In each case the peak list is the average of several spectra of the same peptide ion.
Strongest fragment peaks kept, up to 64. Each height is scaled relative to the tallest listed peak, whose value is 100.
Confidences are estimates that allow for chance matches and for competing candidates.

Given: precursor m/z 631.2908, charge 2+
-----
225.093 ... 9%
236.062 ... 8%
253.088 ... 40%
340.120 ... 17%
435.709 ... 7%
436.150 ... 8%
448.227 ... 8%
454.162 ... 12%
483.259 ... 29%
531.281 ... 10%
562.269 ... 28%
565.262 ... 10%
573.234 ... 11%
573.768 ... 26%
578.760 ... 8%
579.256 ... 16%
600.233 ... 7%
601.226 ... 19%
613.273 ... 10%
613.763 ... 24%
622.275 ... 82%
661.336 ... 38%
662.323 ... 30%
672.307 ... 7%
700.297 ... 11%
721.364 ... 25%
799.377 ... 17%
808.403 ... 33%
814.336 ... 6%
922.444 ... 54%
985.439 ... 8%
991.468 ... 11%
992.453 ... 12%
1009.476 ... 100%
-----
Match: DHSNFVNC(+57.02)IR, confident
Chemical formula: C52H80N18O17S
Calculated monoisotopic mass: 1260.5670 Da
Order taken from the database: C8-R10
Annotation: 448.227 is y3 | 562.269 is y4 | 661.336 is y5 | 808.403 is y6 | 922.444 is y7 | 1009.476 is y8 | 573.768 is y9++ | 253.088 is b2 | 340.120 is b3 | 454.162 is b4 | 601.226 is b5 | 700.297 is b6 | 814.336 is b7 | 991.468 is y8-H2O | 992.453 is y8-NH3 | 436.150 is b4-H2O | 225.093 is a2 | 573.234 is a5 | 672.307 is a6 | 622.275 is p-H2O++

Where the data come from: This one is from Zea mays. Method used for fragmentation: CID.